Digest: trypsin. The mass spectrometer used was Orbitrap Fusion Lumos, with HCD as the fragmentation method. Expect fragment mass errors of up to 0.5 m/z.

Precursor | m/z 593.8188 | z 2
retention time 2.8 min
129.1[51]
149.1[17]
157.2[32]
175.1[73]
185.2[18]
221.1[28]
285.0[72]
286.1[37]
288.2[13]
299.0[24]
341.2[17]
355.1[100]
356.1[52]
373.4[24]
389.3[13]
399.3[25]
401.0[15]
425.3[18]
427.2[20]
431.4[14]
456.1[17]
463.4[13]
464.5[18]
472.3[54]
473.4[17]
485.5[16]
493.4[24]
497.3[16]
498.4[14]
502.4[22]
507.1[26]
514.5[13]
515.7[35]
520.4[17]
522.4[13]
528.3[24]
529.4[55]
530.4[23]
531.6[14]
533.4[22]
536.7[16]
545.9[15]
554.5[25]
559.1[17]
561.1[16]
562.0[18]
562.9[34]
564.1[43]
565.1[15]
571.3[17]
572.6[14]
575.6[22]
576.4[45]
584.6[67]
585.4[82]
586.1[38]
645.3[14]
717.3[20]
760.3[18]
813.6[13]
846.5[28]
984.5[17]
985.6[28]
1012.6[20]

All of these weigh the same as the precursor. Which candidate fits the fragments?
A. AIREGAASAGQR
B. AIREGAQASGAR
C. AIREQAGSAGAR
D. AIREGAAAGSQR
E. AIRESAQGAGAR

Selected: E, AIRESAQGAGAR. b and y ion matches: 8 for A, 8 for B, 8 for C, 8 for D and 10 for E.

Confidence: firm
Ions assigned: [(175.1, "y1+ +R"), (431.4, "y5+"), (717.3, "y8+ +SAQ"), (846.5, "y9+ +E"), (185.2, "b2+ +AI"), (341.2, "b3+ +R"), (813.6, "b8+"), (1012.6, "b11+ +AGA"), (285.0, "y3-H2O+"), (157.2, "a2+"), (984.5, "y10-H2O+ or a11+"), (584.6, "precursor-H2O++")]